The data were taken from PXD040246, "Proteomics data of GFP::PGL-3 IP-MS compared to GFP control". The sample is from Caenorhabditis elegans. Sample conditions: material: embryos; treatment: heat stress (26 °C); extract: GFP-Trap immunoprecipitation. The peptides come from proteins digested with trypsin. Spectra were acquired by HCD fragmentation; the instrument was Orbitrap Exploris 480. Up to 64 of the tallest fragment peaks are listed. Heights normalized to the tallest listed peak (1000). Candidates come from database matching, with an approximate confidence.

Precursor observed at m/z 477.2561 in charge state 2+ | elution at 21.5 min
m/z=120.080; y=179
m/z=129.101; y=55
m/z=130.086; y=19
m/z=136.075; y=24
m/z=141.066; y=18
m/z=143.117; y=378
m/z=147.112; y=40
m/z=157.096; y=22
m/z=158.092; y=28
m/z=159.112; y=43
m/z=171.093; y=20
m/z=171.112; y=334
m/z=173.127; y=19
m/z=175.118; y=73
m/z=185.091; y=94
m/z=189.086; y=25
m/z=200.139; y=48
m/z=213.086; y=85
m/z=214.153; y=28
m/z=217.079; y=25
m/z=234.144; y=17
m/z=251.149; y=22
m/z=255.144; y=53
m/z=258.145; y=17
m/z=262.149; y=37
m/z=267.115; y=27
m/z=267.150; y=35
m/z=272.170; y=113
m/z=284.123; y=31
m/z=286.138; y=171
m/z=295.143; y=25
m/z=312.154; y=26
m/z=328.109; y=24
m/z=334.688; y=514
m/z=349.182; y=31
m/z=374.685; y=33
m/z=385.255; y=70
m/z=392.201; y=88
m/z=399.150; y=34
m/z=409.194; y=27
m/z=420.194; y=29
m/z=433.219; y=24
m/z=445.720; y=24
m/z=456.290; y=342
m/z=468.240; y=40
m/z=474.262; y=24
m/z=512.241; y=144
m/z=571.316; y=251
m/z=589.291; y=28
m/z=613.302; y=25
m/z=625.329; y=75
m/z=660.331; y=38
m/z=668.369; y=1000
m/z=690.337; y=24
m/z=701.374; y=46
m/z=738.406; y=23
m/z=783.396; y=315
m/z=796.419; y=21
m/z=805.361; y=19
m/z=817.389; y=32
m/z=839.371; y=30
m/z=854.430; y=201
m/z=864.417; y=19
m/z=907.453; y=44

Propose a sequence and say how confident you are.
  VADPDALPR (confidence 99%)

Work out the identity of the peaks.
m/z 143.117: a2+
m/z 158.092: y1-NH3+
m/z 171.112: b2+
m/z 175.118: y1+
m/z 185.091: int DP-CO
m/z 213.086: int DP
m/z 255.144: y2-NH3+
m/z 258.145: a3+
m/z 272.170: y2+
m/z 284.123: int ADP
m/z 286.138: b3+
m/z 328.109: int DPD
m/z 334.688: y6++
m/z 385.255: y3+
m/z 392.201: y7++
m/z 399.150: int ADPD
m/z 456.290: y4+
m/z 571.316: y5+
m/z 668.369: y6+
m/z 783.396: y7+
m/z 854.430: y8+